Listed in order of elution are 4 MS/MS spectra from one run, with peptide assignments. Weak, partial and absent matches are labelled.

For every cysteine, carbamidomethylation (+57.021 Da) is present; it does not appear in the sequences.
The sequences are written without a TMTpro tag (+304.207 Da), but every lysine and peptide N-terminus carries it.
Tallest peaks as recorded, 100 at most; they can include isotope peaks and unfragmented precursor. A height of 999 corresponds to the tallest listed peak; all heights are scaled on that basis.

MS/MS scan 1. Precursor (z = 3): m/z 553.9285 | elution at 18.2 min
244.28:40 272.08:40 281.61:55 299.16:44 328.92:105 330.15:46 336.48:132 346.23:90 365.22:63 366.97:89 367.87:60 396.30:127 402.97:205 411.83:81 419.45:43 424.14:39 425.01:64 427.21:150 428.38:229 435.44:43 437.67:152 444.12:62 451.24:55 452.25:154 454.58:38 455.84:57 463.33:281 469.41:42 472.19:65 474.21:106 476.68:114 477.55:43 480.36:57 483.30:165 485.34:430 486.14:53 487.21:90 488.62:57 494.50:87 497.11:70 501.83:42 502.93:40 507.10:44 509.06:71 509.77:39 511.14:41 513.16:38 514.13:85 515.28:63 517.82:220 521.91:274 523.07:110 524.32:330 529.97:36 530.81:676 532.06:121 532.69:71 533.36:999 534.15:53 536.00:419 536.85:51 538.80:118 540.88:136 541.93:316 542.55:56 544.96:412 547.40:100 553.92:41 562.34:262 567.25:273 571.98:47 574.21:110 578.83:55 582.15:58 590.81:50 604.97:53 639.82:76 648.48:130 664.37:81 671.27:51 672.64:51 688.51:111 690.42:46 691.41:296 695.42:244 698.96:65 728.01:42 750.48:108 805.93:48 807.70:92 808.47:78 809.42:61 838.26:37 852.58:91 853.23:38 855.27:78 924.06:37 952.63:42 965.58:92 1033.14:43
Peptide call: SAVENCQDSW[+3.9949]R 90%
Fragment matches: 365.22 [y2] | 428.38 [y6^2] | 452.25 [y3] | 463.33 [b2] | 474.21 [b6-H2O^2] | 483.30 [b6^2] | 485.34 [y7^2] | 540.88 [y8-H2O^2] | 547.40 [b7^2] | 562.34 [b3] | 567.25 [y4] | 648.48 [b9^2] | 691.41 [b4] | 695.42 [y5] | 855.27 [y6] | 965.58 [b6]

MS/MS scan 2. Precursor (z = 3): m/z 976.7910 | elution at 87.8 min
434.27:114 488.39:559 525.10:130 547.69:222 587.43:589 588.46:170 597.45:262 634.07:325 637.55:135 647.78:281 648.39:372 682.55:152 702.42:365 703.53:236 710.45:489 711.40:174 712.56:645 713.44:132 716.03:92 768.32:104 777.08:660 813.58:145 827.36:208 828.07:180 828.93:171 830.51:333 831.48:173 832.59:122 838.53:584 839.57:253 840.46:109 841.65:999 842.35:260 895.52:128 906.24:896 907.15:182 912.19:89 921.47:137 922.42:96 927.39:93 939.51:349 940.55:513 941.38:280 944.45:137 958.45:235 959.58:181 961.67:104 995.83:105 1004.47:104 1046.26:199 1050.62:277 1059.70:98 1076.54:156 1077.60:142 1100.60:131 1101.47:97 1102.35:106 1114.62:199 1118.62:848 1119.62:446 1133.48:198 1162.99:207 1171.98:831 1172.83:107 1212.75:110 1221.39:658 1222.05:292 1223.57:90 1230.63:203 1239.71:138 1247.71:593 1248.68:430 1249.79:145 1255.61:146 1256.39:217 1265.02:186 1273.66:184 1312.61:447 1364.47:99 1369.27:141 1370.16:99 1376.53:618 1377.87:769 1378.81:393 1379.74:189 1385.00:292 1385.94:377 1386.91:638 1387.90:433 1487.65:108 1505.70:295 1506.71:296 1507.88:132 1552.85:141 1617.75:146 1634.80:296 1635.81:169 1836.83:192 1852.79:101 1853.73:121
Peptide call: EYLQTHW[+31.9898]EEEECQQDVSLLR 90%
Fragment matches: 434.27 [b1] | 488.39 [y4] | 587.43 [y5] | 588.46 [y5 M+1] | 597.45 [b2] | 647.78 [b7^2] | 702.42 [y6] | 710.45 [b3] | 711.40 [b3 M+1] | 712.56 [b8^2] | 777.08 [b9^2] | 830.51 [y7] | 831.48 [y7 M+1] | 838.53 [b4] | 839.57 [b4 M+1] | 841.65 [b10^2] | 906.24 [b11^2] | 927.39 [y14^2] | 939.51 [b5] | 940.55 [y8-H2O] | 941.38 [y8-H2O M+1] | 958.45 [y8] | 959.58 [y8 M+1] | 1046.26 [y16^2] | 1076.54 [b6] | 1100.60 [y9-H2O] | 1101.47 [y9-H2O M+1] | 1118.62 [y9] | 1119.62 [y9 M+1] | 1171.98 [b15^2] | 1221.39 [b16^2] | 1230.63 [y10-NH3] | 1247.71 [y10] | 1248.68 [y10 M+1] | 1255.61 [b17-H2O^2] | 1377.87 [b19^2] | 1505.70 [y12] | 1506.71 [y12 M+1] | 1552.85 [b9] | 1617.75 [y13-NH3] | 1634.80 [y13] | 1635.81 [y13 M+1] | 1852.79 [y14] | 1853.73 [y14 M+1]

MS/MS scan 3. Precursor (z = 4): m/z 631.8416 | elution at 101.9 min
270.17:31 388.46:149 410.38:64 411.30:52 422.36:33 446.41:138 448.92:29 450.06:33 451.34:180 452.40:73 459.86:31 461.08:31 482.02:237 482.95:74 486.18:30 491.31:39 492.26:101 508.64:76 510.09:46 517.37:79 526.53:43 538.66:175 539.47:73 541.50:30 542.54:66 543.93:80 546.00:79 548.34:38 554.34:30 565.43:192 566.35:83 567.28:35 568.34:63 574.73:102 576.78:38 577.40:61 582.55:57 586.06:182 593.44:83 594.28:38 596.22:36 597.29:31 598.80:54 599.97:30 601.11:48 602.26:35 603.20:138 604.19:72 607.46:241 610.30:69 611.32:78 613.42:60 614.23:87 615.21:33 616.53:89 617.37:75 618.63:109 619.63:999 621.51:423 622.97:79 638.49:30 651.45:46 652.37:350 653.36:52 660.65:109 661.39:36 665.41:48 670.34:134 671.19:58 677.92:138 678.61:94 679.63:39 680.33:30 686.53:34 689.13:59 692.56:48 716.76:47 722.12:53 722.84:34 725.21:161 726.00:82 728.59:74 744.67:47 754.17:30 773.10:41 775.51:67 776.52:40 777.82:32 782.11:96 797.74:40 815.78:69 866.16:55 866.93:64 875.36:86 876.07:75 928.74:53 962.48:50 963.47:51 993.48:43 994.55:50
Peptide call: EAISDAALEATENEPLNK picked at isotope +1 85%
Fragment matches: 388.46 [y4^2] | 451.34 [y1] | 452.40 [y1 M+1] | 482.02 [b7^2] | 565.43 [y2] | 566.35 [y2 M+1] | 574.73 [y7^2] | 603.20 [b9^2] | 618.63 [b3] | 660.65 [y9^2] | 678.61 [y3] | 679.63 [y3 M+1] | 725.21 [y10^2] | 775.51 [y4] | 776.52 [y4 M+1] | 875.36 [b14^2]

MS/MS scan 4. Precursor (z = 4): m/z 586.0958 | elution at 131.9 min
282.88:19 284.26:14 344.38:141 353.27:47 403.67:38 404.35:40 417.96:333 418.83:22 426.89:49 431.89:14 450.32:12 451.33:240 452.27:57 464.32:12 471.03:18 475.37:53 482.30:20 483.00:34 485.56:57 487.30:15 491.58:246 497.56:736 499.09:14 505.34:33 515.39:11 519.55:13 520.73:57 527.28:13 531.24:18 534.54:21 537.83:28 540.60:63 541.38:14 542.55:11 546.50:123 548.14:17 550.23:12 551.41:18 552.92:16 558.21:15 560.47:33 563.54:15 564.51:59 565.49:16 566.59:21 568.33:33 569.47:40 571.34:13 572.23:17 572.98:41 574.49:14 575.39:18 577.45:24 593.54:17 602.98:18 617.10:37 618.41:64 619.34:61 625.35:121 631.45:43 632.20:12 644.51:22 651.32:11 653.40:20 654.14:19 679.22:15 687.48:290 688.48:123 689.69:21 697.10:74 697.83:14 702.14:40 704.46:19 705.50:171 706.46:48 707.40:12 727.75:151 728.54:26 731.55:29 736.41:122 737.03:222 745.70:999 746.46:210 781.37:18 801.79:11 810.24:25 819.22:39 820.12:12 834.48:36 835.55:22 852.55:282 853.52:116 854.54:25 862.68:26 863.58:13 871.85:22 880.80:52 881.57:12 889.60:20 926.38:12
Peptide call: no peptide assigned

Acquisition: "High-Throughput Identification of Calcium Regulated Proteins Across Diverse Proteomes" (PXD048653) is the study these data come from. The sample was sourced from Homo sapiens. Proteome integral solubility alteration (PISA) thermal stability assays were used to find proteins whose thermostability changes with calcium, across human cell lysate, yeast lysate and mouse mitochondria. In these runs, HEK293T lysates treated with EGTA, calcium, magnesium or calcium plus magnesium were heated over a 42-62 °C gradient, and the soluble fractions were TMTpro-multiplexed and fractionated. Sample details: strain: HEK293T; material: cell lysate, soluble fraction after heating; treatment: thermal gradient 42-62 °C (PISA); fraction: 3. Protein cleavage by trypsin. Run on Orbitrap Eclipse, fragmented with CID. Fragment tolerance: 0.5 m/z.